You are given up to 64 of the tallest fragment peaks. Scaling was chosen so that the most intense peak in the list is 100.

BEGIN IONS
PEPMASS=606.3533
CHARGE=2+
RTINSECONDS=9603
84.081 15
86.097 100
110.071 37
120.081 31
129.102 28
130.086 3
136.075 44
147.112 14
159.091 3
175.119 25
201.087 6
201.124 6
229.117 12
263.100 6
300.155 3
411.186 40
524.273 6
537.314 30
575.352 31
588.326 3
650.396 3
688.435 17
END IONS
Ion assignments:
147.112  y_1+ +K
575.352  y_6+
688.435  y_7+ +L
411.186  b_4+
524.273  b_5+ +L
129.102  y_1-H2O+
130.086  y_1-NH3+
201.124  internal LD-CO
229.117  internal LD
300.155  internal ALD
84.081  imm(K-NH3)
86.097  imm(L/I)
Best candidate: [Gln->pyro-Glu]-QALDLLGGVSKK
Estimated confidence: possible, 45%
Next best: [Gln->pyro-Glu]-QAIDLLGGVSKK (possible, 45%)
Observed mass: 1210.692 Da

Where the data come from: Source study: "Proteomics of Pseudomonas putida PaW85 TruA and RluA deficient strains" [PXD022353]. Sample from Pseudomonas putida KT2440. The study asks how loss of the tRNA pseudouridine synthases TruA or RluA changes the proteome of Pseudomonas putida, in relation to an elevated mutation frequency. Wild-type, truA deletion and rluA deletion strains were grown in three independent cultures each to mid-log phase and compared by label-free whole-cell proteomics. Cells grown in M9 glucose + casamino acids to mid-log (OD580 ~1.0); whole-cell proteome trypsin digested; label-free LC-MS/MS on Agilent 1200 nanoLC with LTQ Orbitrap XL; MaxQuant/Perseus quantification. Recorded for this sample: strain: PaW85 (KT2440 isogenic); material: whole cells; genotype: rluA deletion; medium: M9 glucose + casamino acids; time: mid-log phase. Cleaved with trypsin. The mass spectrometer was LTQ Orbitrap XL.